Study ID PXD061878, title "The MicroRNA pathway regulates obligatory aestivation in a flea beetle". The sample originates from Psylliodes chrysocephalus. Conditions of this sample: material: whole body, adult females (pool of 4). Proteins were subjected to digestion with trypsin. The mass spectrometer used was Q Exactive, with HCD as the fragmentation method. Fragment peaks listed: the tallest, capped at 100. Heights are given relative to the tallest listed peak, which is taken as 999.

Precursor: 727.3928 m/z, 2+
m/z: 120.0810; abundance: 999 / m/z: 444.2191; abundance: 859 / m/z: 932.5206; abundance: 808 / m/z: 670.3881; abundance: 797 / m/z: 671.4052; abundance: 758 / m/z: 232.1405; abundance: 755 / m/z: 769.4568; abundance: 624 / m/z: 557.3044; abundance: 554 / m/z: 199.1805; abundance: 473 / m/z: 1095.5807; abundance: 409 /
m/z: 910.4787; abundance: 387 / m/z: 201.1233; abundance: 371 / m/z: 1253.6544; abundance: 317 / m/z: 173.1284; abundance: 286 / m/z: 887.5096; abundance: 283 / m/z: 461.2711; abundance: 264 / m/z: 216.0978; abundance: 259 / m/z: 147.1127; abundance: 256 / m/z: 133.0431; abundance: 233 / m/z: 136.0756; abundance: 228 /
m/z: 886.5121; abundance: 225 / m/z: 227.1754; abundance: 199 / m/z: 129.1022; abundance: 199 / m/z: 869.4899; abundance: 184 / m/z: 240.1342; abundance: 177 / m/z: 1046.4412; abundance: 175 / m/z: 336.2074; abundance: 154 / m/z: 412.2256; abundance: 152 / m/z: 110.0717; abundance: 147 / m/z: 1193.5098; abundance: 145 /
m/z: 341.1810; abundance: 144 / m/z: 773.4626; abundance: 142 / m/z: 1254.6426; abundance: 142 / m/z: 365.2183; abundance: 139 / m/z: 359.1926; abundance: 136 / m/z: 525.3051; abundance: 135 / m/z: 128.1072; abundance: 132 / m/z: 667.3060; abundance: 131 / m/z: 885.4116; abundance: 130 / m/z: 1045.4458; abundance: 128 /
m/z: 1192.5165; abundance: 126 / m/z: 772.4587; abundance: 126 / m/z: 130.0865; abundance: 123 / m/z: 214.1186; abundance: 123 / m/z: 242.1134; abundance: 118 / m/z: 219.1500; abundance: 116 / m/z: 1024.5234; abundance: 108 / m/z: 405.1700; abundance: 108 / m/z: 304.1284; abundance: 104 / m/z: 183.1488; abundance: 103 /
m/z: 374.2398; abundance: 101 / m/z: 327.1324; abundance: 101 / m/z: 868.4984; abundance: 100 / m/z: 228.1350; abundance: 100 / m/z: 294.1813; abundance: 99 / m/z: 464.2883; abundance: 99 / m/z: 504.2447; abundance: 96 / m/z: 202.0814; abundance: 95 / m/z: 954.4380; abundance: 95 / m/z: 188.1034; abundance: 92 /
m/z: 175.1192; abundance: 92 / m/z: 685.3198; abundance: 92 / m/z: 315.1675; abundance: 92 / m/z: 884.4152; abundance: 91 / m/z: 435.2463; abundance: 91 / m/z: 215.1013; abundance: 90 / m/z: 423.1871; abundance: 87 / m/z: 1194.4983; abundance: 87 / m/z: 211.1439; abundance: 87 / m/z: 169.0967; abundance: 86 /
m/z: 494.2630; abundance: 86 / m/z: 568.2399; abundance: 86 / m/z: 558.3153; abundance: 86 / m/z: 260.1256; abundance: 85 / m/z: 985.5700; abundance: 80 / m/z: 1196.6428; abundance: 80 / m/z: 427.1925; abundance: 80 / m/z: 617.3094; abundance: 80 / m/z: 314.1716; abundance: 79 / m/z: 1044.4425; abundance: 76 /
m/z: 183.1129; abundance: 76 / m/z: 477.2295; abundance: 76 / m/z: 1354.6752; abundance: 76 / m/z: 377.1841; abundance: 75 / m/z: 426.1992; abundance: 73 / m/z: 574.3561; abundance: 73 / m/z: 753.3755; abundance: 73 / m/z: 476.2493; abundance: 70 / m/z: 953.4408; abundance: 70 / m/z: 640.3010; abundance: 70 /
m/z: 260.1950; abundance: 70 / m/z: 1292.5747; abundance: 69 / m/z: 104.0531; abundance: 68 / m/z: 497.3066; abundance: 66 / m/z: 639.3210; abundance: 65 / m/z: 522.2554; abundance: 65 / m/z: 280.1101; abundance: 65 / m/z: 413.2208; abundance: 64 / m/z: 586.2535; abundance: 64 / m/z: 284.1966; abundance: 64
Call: VTGTYYVLLPDGR (confidence 90%)
PTMs: none | Monoisotopic mass: 1452.7613 Da | Bond coverage: 9 of 12 | Protein: Uncharacterized protein (PSYICH_LOCUS3268, A0A9P0CLK8) | Location: 143-155 | Taxon: Psylliodes chrysocephalus | Stretches of unproven order: V1-T2, G3-T4, P10-D11
Ion assignments:
imm Y: 136.0756
a_2: 173.1284
y_1: 175.1192
b_2-H2O: 183.1129
b_2: 201.1233
y_2: 232.1405
b_3-H2O: 240.1342
internal-TGT-H2O: 242.1134
internal-TGT: 260.1256
b_4-H2O: 341.1810
b_4: 359.1926
internal-TGTY: 423.1871
internal-YYV: 426.1992
y_4-NH3: 427.1925
y_4: 444.2191
a_5: 494.2630
b_5-H2O: 504.2447
b_5: 522.2554
y_5: 557.3044
b_6-H2O: 667.3060
y_6: 670.3881
b_6: 685.3198
y_7: 769.4568
y_8: 932.5206
y_9: 1095.5807
y_11: 1253.6544
Likely also present: VDNTNPYWVAFK, 2+, precursor 727.36. Ions: y_1 147.1127, b_2 215.1013, y_2 294.1813, y_3 365.2183, y_4 464.2883, y_7 910.4787, y_8 1024.5234